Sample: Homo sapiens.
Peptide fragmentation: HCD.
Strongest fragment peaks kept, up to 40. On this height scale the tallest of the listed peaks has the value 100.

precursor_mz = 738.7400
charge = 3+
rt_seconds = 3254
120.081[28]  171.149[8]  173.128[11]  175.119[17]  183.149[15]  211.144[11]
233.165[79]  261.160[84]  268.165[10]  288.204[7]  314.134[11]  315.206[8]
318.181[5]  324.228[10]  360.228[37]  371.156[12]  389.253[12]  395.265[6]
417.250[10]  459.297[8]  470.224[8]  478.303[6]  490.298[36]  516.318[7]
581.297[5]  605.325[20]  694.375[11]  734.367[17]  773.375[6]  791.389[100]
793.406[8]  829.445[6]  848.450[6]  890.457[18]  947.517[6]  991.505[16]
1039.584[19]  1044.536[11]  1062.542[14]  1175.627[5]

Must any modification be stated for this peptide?
Yes, namely deamidation on N17.

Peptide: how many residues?
The peptide is 21 residues long.

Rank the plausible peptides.
* FIVVGPTDPILATVGEN(deam)TTLR: firm, 99%

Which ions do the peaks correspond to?
175.119 [y1+]; 288.204 [y2+]; 389.253 [y3+]; 490.298 [y4+]; 605.325 [y5+]; 734.367 [y6+]; 791.389 [y7+]; 890.457 [y8+]; 991.505 [y9+]; 1062.542 [y10+]; 1175.627 [y11+]; 261.160 [b2+]; 360.228 [b3+]; 459.297 [b4+]; 516.318 [b5+]; 829.445 [b8+]; 1039.584 [b10+]; 773.375 [y7-H2O+]; 1044.536 [y10-H2O+]; 233.165 [a2+]; 183.149 [internal PI-CO]; 211.144 [internal PI]; 314.134 [internal PTD]; 324.228 [internal PIL]; 371.156 [internal GPTD]; 395.265 [internal PILA]; 120.081 [immonium F]

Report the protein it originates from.
Butyrophilin subfamily 2 member A1 (BTN2A1, Q7KYR7), residues 30 to 50.

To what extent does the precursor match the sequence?
That is an error of +1.7 ppm, since the calculated m/z is 738.7387.

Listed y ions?
y1, y2, y3, y4, y5, y6, y7, y8, y9, y10 and y11.